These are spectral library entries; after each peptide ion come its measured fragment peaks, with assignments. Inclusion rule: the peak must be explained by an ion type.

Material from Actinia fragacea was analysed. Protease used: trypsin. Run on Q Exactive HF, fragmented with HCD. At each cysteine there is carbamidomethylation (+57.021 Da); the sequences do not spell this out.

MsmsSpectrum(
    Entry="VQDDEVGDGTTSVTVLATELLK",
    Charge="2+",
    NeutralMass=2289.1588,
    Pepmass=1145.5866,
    ms2=[(211.108,16,"b2-NH3"),(228.135,50,"b2"),(244.093,16,"int. QD"),(245.077,13,"int. DE"),(260.197,12,"y2"),(343.161,25,"b3"),(344.145,16,"int. DEV"),(359.120,15,"int. QDD"),(360.104,39,"int. DDE"),(373.281,13,"y3"),(441.161,9,"b4-NH3"),(458.189,20,"b4"),(459.172,40,"int. DDEV"),(488.162,27,"int. QDDE"),(502.324,9,"y4"),(559.236,21,"a5"),(569.218,17,"b5-H2O"),(570.203,13,"b5-NH3"),(587.231,60,"b5"),(603.371,26,"y5"),(658.305,11,"a6"),(674.408,40,"y6"),(686.297,13,"b6"),(787.491,43,"y7"),(886.559,15,"y8"),(987.608,42,"y9"),(1086.681,11,"y10"),(1173.708,23,"y11"),(1274.755,31,"y12"),(1375.798,15,"y13"),(1432.823,40,"y14"),(1547.859,16,"y15"),(1586.865,11,"y16-H2O"),(1604.872,100,"y16"),(1703.943,24,"y17")]
)
Assignment confidence: 99%